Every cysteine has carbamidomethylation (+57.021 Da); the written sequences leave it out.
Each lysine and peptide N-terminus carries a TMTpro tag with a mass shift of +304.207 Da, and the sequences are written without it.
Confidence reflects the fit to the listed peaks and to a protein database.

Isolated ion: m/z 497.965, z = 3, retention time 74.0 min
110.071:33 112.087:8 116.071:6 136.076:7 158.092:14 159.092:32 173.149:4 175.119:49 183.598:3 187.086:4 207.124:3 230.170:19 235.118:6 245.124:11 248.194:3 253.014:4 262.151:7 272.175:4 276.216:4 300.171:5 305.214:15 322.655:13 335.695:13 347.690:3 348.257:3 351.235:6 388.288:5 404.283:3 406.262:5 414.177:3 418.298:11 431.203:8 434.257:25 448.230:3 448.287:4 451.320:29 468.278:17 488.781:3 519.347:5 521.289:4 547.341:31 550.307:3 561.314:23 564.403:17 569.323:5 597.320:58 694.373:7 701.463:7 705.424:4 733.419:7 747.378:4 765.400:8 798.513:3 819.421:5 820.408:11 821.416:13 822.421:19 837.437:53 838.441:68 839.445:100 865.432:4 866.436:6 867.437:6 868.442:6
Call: YEPPHIK
Probability: 0.99
Other candidates: nothing close
Mods: only the fixed ones; Formula: C58[13C]14H112N12[15N]4O17; Theoretical neutral mass: 1490.8742 Da; Share of listed intensity explained: 24%; Cleavages seen: 6 of 6; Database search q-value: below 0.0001; Source protein: Structural maintenance of chromosomes protein 1A (SMC1A, Q14683); Position in protein: 600-606; Neutral mass: 1490.873 Da; Order not fixed by the main ion series: none
Ions assigned:
110.071 33 H immonium
112.087 8 none
116.071 6 none
136.076 7 Y immonium
158.092 14 none
159.092 32 none
173.149 4 none
175.119 49 none
183.598 3 none
187.086 4 none
207.124 3 none
230.170 19 none
235.118 6 none
245.124 11 none
248.194 3 none
253.014 4 none
262.151 7 none
272.175 4 none
276.216 4 none
300.171 5 none
305.214 15 cleaved tag
322.655 13 none
335.695 13 none
347.690 3 none
348.257 3 none
351.235 6 y3(2+)
388.288 5 none
404.283 3 none
406.262 5 none
414.177 3 none
418.298 11 none
431.203 8 none
434.257 25 none
448.230 3 none
448.287 4 y5(2+)
451.320 29 y1
468.278 17 b1
488.781 3 none
519.347 5 none
521.289 4 b6(2+)
547.341 31 none
550.307 3 none
561.314 23 none
564.403 17 y2
569.323 5 a2
597.320 58 b2
694.373 7 b3
701.463 7 y3
705.424 4 none
733.419 7 none
747.378 4 none
765.400 8 none
798.513 3 y4
819.421 5 none
820.408 11 none
821.416 13 none
822.421 19 none
837.437 53 none
838.441 68 none
839.445 100 none
865.432 4 none
866.436 6 none
867.437 6 none
868.442 6 none

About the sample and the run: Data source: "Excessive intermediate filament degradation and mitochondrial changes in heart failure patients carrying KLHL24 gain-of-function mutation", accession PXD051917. Species: Homo sapiens. The peptides come from proteins digested with trypsin. Fragment spectra were generated by HCD and measured on Orbitrap Exploris 480.